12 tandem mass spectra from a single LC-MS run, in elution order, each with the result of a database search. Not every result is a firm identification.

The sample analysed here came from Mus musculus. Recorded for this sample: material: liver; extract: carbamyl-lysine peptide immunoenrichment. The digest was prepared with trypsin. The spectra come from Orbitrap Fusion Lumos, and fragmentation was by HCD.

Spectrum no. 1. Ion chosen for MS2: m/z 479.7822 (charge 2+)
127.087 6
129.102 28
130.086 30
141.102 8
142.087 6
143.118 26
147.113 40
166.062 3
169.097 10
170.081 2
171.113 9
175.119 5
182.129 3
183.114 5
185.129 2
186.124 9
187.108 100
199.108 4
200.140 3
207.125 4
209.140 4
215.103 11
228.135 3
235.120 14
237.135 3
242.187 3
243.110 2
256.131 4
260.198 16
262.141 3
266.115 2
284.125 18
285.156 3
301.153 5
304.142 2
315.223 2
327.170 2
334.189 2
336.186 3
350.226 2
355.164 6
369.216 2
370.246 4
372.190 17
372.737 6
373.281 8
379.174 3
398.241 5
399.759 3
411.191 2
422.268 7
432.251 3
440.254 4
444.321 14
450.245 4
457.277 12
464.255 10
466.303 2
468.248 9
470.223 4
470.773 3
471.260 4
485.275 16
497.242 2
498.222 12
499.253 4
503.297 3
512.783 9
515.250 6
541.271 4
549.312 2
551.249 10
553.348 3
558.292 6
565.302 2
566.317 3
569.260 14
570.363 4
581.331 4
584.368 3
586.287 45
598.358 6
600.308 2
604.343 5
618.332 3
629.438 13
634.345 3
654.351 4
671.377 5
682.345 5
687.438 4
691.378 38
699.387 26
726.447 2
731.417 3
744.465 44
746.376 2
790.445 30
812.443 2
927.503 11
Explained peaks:
y1 +K 147.113
y2 +L 260.198
y3 +L 373.281
y4 +A 444.321
y5 +K[Carbamidomethyl] 629.438
y5++ 315.223
y6 +D 744.465
y6++ 372.737
y7++ +V 422.268
b2 +DV 215.103
b4 +DK[Carbamidomethyl] 515.250
b5 +A 586.287
b7 +LL 812.443
y1-H2O 129.102
y1-NH3 130.086
y2-H2O 242.187
y6-H2O 726.447
b4-H2O 497.242
b4-NH3 498.222
b5-NH3 569.260
b6-NH3 682.345
a2 187.108
a5 558.292
precursor-H2O++ 470.773
internal AL 185.129
internal DK[Carbamidomethyl] 301.153
internal K[Carbamidomethyl]AL 370.246
internal DK[Carbamidomethyl]A 372.190
internal VDK[Carbamidomethyl]A 471.260
internal DK[Carbamidomethyl]AL 485.275
Leading candidate: DVDK[Carbamidomethyl]ALLK (confidence 0.75)

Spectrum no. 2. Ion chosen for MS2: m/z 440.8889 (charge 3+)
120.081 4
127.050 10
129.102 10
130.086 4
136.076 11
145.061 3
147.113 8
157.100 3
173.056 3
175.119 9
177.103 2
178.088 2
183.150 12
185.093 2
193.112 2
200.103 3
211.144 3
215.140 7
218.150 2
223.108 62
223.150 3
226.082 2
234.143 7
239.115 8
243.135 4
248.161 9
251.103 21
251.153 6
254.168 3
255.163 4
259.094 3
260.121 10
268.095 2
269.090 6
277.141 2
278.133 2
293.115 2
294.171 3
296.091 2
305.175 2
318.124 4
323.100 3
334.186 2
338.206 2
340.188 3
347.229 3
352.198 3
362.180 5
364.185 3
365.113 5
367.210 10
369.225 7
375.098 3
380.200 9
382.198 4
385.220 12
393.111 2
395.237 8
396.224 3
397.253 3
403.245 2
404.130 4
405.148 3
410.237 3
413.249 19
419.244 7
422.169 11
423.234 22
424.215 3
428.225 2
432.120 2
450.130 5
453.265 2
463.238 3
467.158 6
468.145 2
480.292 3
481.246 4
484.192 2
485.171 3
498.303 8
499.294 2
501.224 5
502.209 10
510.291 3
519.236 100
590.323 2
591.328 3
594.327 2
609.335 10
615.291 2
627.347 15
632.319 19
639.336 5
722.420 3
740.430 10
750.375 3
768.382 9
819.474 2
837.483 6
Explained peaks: -
Leading candidate: no peptide assigned

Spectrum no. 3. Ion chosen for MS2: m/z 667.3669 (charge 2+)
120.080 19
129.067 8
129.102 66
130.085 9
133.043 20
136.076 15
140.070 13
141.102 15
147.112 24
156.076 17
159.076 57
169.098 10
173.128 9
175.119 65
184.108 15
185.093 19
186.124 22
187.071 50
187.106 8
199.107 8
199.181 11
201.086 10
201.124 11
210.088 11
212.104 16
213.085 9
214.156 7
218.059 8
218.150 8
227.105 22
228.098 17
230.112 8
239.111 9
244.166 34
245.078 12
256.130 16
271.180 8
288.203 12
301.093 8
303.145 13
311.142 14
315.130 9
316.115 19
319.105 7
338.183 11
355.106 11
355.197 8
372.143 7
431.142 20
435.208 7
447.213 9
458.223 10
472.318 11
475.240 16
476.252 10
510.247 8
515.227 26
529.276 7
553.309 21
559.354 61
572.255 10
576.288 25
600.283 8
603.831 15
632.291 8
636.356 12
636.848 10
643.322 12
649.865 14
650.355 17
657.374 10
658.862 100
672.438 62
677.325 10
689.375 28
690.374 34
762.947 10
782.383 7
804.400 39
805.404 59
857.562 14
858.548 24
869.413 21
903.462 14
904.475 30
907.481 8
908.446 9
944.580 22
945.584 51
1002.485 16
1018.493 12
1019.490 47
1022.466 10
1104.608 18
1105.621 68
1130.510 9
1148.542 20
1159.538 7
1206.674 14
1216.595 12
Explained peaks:
y1 +R 175.119
y2 +L 288.203
y4 +AL 472.318
y5 +S 559.354
y6 +L 672.438
y7 +K[Carbamidomethyl] 857.562
y8 +S 944.580
y9 +C[Carbamidomethyl] 1104.608
b2 +QT 230.112
y2-NH3 271.180
b2-H2O 212.104
b2-NH3 213.085
b8-H2O++ 458.223
precursor-NH3++ 658.862
immonium C(cam) 133.043
Leading candidate: QTC[Carbamidomethyl]SK[Carbamidomethyl]LSALLR (confidence 0.75)

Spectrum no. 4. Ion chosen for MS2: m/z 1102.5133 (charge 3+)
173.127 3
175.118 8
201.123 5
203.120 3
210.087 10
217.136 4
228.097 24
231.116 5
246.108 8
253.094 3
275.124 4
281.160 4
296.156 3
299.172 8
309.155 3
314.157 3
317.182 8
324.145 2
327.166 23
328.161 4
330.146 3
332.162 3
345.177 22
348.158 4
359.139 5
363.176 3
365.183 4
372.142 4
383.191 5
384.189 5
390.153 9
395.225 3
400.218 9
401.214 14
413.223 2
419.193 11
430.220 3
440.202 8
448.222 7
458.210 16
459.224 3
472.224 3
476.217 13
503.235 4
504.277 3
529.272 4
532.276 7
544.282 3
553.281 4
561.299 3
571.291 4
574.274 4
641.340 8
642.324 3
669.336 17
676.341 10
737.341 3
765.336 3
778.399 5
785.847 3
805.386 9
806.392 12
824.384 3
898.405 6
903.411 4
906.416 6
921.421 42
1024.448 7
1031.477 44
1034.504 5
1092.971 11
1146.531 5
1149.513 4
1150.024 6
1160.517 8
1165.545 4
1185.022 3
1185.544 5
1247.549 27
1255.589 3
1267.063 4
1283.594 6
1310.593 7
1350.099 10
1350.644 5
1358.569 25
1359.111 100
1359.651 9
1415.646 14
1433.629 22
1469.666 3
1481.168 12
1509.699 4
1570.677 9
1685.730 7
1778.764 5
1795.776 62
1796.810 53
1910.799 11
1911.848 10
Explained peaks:
y1 +R 175.118
y3 +PE 401.214
y4 +Q 529.272
y5 +F 676.341
y6 +E 805.386
y8 +PE 1031.477
y9 +E 1160.517
y10 +S 1247.549
y11 +W 1433.629
y12 +H 1570.677
y12++ 785.847
y14 +PQ 1795.776
y14++ 898.405
y15 +D 1910.799
y16++ +H 1024.448
y17++ +H 1092.971
y18++ +L 1149.513
y19++ +A 1185.022
b3 +GST 246.108
b4 +V 345.177
b5 +M 476.217
b14 1509.699
y3-NH3 384.189
y14-NH3 1778.764
y22-NH3++ 1350.099
b3-H2O 228.097
b4-H2O 327.166
b5-H2O 458.210
b6-H2O 571.291
a4 317.182
a5 448.222
internal TV-CO 173.127
internal TV 201.123
internal VM-CO 203.120
internal VM 231.116
internal HD 253.094
internal HH 275.124
internal HW 324.145
internal TVM 332.162
internal PQH 363.176
internal HHD 390.153
internal STVM 419.193
internal LHHD 503.235
internal PSYAL 532.276
internal PSYALH 669.336
y6 isotope 806.392
y18++ isotope 1150.024
Leading candidate: GSTVMIPSYALHHDPQHWSEPEEFQPER picked at isotope +1 (confidence 0.90) / GSTVMIPSYALHHDPQ[Deamidated]HWSEPEEFQPER (confidence 0.10)
Either deamidation, or the instrument picked a heavier isotope.

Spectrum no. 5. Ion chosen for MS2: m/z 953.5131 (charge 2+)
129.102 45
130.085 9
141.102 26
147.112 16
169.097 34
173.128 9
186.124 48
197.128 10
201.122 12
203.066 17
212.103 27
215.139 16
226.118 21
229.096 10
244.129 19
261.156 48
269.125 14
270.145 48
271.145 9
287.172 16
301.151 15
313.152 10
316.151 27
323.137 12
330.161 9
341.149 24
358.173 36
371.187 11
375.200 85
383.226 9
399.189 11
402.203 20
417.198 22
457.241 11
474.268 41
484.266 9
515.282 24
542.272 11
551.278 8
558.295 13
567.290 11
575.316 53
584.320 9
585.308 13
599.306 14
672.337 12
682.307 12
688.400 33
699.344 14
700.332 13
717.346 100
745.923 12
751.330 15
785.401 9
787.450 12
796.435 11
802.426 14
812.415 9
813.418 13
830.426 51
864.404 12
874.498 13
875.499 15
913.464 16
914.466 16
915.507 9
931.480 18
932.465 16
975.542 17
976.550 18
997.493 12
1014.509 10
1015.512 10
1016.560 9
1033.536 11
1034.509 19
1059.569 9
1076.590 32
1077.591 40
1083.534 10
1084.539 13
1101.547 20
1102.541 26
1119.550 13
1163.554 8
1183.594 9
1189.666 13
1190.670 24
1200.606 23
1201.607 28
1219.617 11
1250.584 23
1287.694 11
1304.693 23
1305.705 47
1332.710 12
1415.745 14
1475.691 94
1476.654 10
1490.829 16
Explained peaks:
y1 +K 147.112
y2 +N 261.156
y3 +N 375.200
y4 +V 474.268
y5 +T 575.316
y6 +L 688.400
y8 +SV 874.498
y9 +T 975.542
y10 +T 1076.590
y11 +I 1189.666
y12 +D 1304.693
b2 +SD 203.066
b3 +L 316.151
b4 +T 417.198
b6 +K[Carbamidomethyl]D 717.346
b7 +I 830.426
b8 +T 931.480
b10 +TS 1119.550
y1-H2O 129.102
y1-NH3 130.085
y2-NH3 244.129
y3-NH3 358.173
y4-NH3 457.241
y5-NH3 558.295
y10-NH3 1059.569
y12-NH3 1287.694
b4-H2O 399.189
b7-H2O 812.415
b8-H2O 913.464
b9-H2O 1014.509
b10-H2O 1101.547
b10-NH3 1102.541
b10-H2O++ 551.278
b11-H2O 1200.606
b11-NH3 1201.607
b13-NH3 1415.745
a7 802.426
internal TV-CO 173.128
internal LT-H2O 197.128
internal TV 201.122
internal LT 215.139
internal TK[Carbamidomethyl] 287.172
internal K[Carbamidomethyl]D 301.151
internal DLTK[Carbamidomethyl] 515.282
b8-H2O isotope 914.466
y9 isotope 976.550
b9-H2O isotope 1015.512
y10 isotope 1077.591
Leading candidate: SDLTK[Carbamidomethyl]DITTSVLTVNNK (confidence 0.75)

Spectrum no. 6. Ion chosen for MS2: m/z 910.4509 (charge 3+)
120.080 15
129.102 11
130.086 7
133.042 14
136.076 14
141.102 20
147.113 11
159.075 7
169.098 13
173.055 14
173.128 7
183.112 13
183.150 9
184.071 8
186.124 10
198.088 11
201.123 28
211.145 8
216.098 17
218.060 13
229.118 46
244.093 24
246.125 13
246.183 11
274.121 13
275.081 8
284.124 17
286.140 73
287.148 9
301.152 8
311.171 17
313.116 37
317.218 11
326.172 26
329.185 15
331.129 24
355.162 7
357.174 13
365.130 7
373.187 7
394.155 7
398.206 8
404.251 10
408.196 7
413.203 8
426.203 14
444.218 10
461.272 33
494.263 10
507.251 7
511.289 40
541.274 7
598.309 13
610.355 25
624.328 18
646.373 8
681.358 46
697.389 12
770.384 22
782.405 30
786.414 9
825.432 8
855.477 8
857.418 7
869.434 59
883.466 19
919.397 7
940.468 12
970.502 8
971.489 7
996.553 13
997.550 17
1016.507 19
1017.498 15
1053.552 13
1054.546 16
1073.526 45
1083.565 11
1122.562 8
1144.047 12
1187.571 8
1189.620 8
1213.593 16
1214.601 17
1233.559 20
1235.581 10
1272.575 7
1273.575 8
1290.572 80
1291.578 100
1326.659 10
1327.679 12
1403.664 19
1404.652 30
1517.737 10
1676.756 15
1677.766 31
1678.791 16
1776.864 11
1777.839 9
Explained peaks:
y1 +K 147.113
y2 +V 246.183
y3 +A 317.218
y4 +S 404.251
y5 +G 461.272
y6 +Y 624.328
y7 +G 681.358
y8 +T 782.405
y9 +S 869.434
y10 +F 1016.507
y11 +G 1073.526
y12 +C[Carbamidomethyl] 1233.559
y13 +G 1290.572
y14 +I 1403.664
y16 +C[Carbamidomethyl]L 1676.756
b2 +ID 229.118
b3 +G 286.140
b4 +A 357.174
b10 1053.552
b11 +C[Carbamidomethyl] 1213.593
b12 +L 1326.659
b16++ 857.418
y1-H2O 129.102
y1-NH3 130.086
y13-H2O 1272.575
b5-H2O 426.203
a2 201.123
a4 329.185
internal AS 159.075
internal DG 173.055
internal PL-CO 183.150
internal GAS-H2O 198.088
internal PL 211.145
internal GAS 216.098
internal GC[Carbamidomethyl] 218.060
internal DGA 244.093
internal C[Carbamidomethyl]L-CO 246.125
internal C[Carbamidomethyl]L 274.121
internal GC[Carbamidomethyl]G 275.081
internal DK[Carbamidomethyl] 301.152
internal PLD 326.172
internal C[Carbamidomethyl]GF 365.130
internal SPLD 413.203
internal PLDK[Carbamidomethyl] 511.289
internal PLDK[Carbamidomethyl]V 610.355
internal PLDK[Carbamidomethyl]VC[Carbamidomethyl] 770.384
immonium F 120.080
immonium C(cam) 133.042
immonium Y 136.076
b11 isotope 1214.601
y13-H2O isotope 1273.575
y13 isotope 1291.578
Leading candidate: IDGASPLDK[Carbamidomethyl]VC[Carbamidomethyl]LIGC[Carbamidomethyl]GFSTGYGSAVK (confidence 0.75)

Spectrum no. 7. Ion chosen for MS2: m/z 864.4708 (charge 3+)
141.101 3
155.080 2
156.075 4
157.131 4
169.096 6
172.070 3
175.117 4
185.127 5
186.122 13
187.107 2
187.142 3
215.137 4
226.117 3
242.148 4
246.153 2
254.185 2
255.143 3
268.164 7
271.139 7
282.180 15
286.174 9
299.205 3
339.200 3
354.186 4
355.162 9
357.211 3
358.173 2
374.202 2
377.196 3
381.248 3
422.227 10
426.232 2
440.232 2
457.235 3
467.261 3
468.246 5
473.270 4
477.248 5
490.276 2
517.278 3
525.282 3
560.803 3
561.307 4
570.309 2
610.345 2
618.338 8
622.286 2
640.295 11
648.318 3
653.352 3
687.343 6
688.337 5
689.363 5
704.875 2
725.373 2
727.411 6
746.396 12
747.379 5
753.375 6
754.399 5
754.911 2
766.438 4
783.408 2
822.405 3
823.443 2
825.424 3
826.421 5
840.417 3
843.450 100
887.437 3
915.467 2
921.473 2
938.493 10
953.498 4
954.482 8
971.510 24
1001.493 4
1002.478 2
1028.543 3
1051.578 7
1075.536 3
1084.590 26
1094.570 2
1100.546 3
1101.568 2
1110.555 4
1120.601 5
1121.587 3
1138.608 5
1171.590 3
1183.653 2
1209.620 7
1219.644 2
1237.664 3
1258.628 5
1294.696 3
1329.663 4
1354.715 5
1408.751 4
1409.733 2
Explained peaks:
y1 +R 175.117
y2 +A 246.153
y3 +M 377.196
y4 +I 490.276
y5 +A 561.307
y6 +G 618.338
y7 +A 689.363
y8 +G 746.396
y9 +P 843.450
y9++ 422.227
y10 +Q 971.510
y11 +L 1084.590
y12 +V 1183.653
y14 +GN 1354.715
y15++ +V 727.411
b2 +LK[Carbamidomethyl] 299.205
b5 +PEQ 653.352
b6 +L 766.438
b8 +GD 938.493
b9 +I 1051.578
b10 +S 1138.608
b11 +V 1237.664
b12 +G 1294.696
b13 +N 1408.751
b13++ 704.875
b14++ +V 754.399
y9-NH3 826.421
y10-NH3 954.482
b2-NH3 282.180
b2-H2O++ 141.101
b8-NH3 921.473
b9-H2O++ 517.278
b10-H2O 1120.601
b10-NH3 1121.587
b10-H2O++ 560.803
b11-H2O 1219.644
b11-H2O++ 610.345
internal PG 155.080
internal AI-CO 157.131
internal SV-H2O 169.096
internal GN 172.070
internal AI 185.127
internal SV 187.107
internal QP 226.117
internal QL 242.148
internal VGN 271.139
internal LQP 339.200
internal PEQ 355.162
internal ISVG 357.211
internal SVGN 358.173
internal PGAGAI 467.261
internal PEQL 468.246
internal PEQLGD 640.295
Leading candidate: LK[Carbamidomethyl]PEQLGDISVGNVLQPGAGAIMAR (confidence 0.70)

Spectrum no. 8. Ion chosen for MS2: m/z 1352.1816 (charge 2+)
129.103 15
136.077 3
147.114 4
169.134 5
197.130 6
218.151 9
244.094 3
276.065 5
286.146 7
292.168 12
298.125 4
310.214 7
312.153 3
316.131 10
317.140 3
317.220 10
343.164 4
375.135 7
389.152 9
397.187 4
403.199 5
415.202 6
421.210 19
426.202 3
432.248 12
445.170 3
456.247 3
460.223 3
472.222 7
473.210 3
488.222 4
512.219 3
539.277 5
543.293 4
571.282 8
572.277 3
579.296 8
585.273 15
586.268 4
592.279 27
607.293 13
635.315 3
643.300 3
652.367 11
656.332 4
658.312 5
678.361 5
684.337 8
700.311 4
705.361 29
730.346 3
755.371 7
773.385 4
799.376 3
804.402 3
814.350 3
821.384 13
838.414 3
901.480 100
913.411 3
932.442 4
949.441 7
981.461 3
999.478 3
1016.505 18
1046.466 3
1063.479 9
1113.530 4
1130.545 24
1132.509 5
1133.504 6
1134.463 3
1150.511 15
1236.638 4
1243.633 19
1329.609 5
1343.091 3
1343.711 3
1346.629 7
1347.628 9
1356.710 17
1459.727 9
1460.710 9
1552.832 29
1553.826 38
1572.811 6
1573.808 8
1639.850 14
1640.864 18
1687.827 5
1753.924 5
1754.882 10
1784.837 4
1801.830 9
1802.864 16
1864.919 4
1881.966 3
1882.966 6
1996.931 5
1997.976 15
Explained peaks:
y1 +K 147.114
y2 +A 218.151
y3 +V 317.220
y4 +D 432.248
y5 +C[Carbamidomethyl] 592.279
y6 +L 705.361
y8 +PV 901.480
y9 +D 1016.505
y10 +N 1130.545
y11 +L 1243.633
y12 +L 1356.710
y14 +PV 1552.832
y15 +S 1639.850
y16 +N 1753.924
y17 +Q 1881.966
b2 +YK 292.168
b3 +E 421.210
b4 +W 607.293
b6 +VD 821.384
b7 +Q 949.441
b8 +N 1063.479
b9 +S 1150.511
b11 +PV 1346.629
b12 +L 1459.727
b13 +L 1572.811
b17 1997.976
y1-H2O 129.103
y9-NH3 999.478
y10-NH3 1113.530
y17-NH3 1864.919
b3-H2O 403.199
b8-NH3 1046.466
b9-H2O 1132.509
b9-NH3 1133.504
b11-NH3 1329.609
b15-NH3 1784.837
a4 579.296
internal PV-CO 169.134
internal PV 197.130
internal DQ 244.094
internal C[Carbamidomethyl]D 276.065
internal PVL 310.214
internal EW 316.131
internal VDQ 343.164
internal C[Carbamidomethyl]DV 375.135
internal LC[Carbamidomethyl]D 389.152
internal DQNS 445.170
internal LLND 456.247
internal KEWV 543.293
internal PVLC[Carbamidomethyl]D 585.273
internal PVLLND 652.367
internal PVLC[Carbamidomethyl]DV 684.337
immonium Y 136.077
b11 isotope 1347.628
y14 isotope 1553.826
b13 isotope 1573.808
y15 isotope 1640.864
y17 isotope 1882.966
Leading candidate: YKEWVDQNSPVLLNDPVLC[Carbamidomethyl]DVAK picked at isotope +1 (confidence 0.99)

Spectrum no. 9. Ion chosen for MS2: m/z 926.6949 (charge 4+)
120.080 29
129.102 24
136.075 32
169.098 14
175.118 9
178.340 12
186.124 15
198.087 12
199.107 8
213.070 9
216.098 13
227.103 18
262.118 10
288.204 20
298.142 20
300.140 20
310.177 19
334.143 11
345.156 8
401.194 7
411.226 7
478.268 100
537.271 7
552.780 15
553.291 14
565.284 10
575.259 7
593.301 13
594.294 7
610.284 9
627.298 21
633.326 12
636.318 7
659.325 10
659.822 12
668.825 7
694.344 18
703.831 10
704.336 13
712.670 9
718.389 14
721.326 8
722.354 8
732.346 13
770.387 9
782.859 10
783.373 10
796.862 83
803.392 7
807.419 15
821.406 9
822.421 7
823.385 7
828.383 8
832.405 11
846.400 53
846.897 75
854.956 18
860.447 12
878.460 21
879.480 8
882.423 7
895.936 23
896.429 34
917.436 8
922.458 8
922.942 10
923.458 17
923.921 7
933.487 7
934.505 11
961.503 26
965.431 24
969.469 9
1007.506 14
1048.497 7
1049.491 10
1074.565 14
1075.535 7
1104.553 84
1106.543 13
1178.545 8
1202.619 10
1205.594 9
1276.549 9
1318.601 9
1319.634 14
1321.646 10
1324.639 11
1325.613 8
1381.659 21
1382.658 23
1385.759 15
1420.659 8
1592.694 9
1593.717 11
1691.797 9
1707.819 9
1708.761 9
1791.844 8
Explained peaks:
y2 +YK 310.177
y4 +PA 478.268
y5 +D 593.301
y6 +T 694.344
y7 +L 807.419
y8 +A 878.460
y9 +E 1007.506
y10 +P 1104.553
y10++ 552.780
y12 +GY 1324.639
y13 +G 1381.659
y26++ 1321.646
b7 828.383
b8 +H 965.431
b10++ +PS 575.259
b13++ +SVA 703.831
b14++ +G 732.346
b15 +E 1592.694
b15++ 796.862
b16 +V 1691.797
b16++ 846.400
b17++ +V 895.936
b18++ +F 969.469
y1-H2O 129.102
y8-H2O 860.447
b2-NH3 300.140
b12-NH3 1318.601
precursor-NH3++++ 922.458
internal PA 169.098
internal NT-H2O 198.087
internal PE-CO 199.107
internal NT 216.098
internal PE 227.103
internal FN 262.118
internal PEA 298.142
internal PEAL 411.226
internal PEALTD 627.298
immonium F 120.080
immonium Y 136.075
b13++ isotope 704.336
b16++ isotope 846.897
y13 isotope 1382.658
Leading candidate: MK[Carbamidomethyl]GYSFGHPSSVAGEVVFNTGLGGYPEALTDPAYK (confidence 0.65)

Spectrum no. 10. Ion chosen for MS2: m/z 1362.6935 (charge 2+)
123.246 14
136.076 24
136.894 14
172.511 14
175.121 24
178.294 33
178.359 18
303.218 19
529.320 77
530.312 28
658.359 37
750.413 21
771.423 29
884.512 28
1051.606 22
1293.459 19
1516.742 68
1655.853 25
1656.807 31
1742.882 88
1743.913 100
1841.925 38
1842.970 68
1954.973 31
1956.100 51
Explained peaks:
y1 +R 175.121
y2 +K 303.218
y4 +PE 529.320
y5 +E 658.359
y6 +I 771.423
y7 +I 884.512
y14 1655.853
y15 +S 1742.882
y16 +V 1841.925
y9-NH3 1051.606
immonium Y 136.076
Leading candidate: SSYATC[Carbamidomethyl]VLVSEENTNAIIIEPEKR picked at isotope +1 (confidence 0.90)

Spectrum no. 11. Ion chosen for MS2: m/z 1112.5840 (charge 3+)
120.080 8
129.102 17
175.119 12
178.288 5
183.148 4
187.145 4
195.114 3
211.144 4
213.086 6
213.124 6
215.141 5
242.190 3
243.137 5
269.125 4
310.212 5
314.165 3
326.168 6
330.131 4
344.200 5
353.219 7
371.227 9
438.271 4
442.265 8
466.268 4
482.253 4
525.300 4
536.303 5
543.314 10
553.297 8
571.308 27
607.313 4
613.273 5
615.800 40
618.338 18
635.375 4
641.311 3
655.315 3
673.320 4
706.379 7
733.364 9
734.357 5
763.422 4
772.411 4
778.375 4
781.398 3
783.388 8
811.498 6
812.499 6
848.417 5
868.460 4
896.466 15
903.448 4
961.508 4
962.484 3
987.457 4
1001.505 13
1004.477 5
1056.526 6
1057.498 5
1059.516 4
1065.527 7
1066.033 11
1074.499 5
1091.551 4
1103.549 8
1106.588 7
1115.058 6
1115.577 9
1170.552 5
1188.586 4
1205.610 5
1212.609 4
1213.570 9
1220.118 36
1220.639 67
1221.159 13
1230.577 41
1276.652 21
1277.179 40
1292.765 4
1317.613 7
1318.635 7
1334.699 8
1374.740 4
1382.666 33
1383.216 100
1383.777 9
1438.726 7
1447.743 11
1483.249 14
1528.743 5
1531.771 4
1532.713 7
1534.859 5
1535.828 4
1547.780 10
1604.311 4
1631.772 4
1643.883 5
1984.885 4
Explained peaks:
y1 +R 175.119
y6 618.338
y7 +D 733.364
y9 +RD 1004.477
y11 +PE 1230.577
y11++ 615.800
y12++ +D 673.320
y16++ 903.448
y18++ +PV 1001.505
y19++ +Q[Deamidated] 1066.033
y20++ +V 1115.577
y22++ +PL 1220.639
y23++ +L 1277.179
y25++ +PD 1383.216
y26++ +E 1447.743
y27++ +A 1483.249
y28++ +E 1547.780
y29++ +L 1604.311
b2 +KL 242.190
b3 +E 371.227
b4 +A 442.265
b5 +E 571.308
b7 +PD 783.388
b8 +L 896.466
b10 +PL 1106.588
b12 +VQ[Deamidated] 1334.699
y9-NH3 987.457
y11-NH3 1213.570
y19-NH3++ 1057.498
y26-H2O++ 1438.726
b3-H2O 353.219
b4-NH3++ 213.124
b5-H2O 553.297
b6-NH3++ 326.168
a5 543.314
internal LP-CO 183.148
internal LP 211.144
internal PD 213.086
internal PLV 310.212
internal EAE 330.131
internal PVF 344.200
internal PDLPLV 635.375
immonium F 120.080
Leading candidate: KLEAEPDLPLVQ[Deamidated]PVFITVDPERDDVAAMAR (confidence 0.85)

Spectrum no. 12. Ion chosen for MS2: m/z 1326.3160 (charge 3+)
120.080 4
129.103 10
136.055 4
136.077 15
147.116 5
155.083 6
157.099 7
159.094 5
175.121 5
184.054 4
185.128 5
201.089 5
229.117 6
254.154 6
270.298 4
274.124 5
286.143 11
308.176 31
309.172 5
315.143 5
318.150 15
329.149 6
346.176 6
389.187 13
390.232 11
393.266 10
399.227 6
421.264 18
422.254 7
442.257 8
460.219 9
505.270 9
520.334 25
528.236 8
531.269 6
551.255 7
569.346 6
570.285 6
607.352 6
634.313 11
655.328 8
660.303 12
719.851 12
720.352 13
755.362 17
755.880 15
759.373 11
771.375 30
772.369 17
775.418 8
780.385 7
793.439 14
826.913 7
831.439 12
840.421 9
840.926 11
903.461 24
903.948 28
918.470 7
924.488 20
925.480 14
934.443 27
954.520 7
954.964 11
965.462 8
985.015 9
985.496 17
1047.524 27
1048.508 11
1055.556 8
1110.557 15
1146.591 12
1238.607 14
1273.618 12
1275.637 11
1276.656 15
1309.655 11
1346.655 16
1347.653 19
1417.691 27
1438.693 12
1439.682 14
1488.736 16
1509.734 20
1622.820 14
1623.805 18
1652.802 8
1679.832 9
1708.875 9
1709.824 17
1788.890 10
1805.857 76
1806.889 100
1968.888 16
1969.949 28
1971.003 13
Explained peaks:
y1 +K 147.116
y4 +GSV 390.232
y5 +D 505.270
y6 +E 634.313
y7 +H 771.375
y8 +Y 934.443
y9 +L 1047.524
y10 +V 1146.591
y11 +E 1275.637
y12 +A 1346.655
y13 +A 1417.691
y14 +A 1488.736
y17 +PGY 1805.857
y17++ 903.461
b3 +LGH 308.176
b4 +L 421.264
b5 +V 520.334
b6 +S 607.352
b7 +W 793.439
b8 +M 924.488
b10 +GE 1110.557
b11 +Q 1238.607
b12 +A 1309.655
b12++ 655.328
b13 +E 1438.693
b13++ 719.851
b14 +A 1509.734
b14++ 755.362
b15 +L 1622.820
b16 +G 1679.832
b16++ 840.421
y1-H2O 129.103
y17-NH3 1788.890
b7-H2O 775.418
a4 393.266
internal PG 155.083
internal GV 157.099
internal AE 201.089
internal SW 274.124
internal GVE 286.143
internal YPG 318.150
internal EQA 329.149
internal PGYA 389.187
internal LGVE 399.227
immonium Y 136.077
immonium W 159.094
b13++ isotope 720.352
b16++ isotope 840.926
y12 isotope 1347.653
Leading candidate: LGHLVSWMGEQAEALGVEVYPGYAAAEVLYHEDGSVK picked at isotope +2 (confidence 0.99)